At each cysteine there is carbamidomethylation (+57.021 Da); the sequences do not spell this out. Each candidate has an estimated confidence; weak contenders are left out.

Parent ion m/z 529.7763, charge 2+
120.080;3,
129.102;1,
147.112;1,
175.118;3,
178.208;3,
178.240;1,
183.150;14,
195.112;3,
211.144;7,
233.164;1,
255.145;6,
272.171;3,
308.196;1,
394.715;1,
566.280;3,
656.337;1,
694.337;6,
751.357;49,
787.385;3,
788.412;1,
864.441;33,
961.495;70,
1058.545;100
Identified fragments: 175.118 = y1 +R, 272.171 = y2 +P, 566.280 = y4 +YM, 694.337 = y6 +GA, 751.357 = y7 +G, 864.441 = y8 +L, 961.495 = y9 +P, 195.112 = b2 +PP, 308.196 = b3 +L, 656.337 = b7, 787.385 = b8 +M, 255.145 = y2-NH3, 1058.545 = precursor, 183.150 = int PL-CO, 211.144 = int PL
Leading candidate: PPLGGAYMPR
Conf.: almost certain, 99%
PTMs: none
Theoretical neutral mass: 1057.5379 Da
Error: +0.2 ppm
Intensity explained: 96%
Bonds covered: 8 of 9
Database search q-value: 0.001
Species: Trichoplusia ni
Specificity: one end was not made by the enzyme
Residues whose order the peaks leave open: G5-A6

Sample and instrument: The study covers Spodoptera frugiperda and Trichoplusia ni. Protease for the digest: trypsin. Where isotope peaks gave a fragment's charge, it was converted to its singly charged m/z.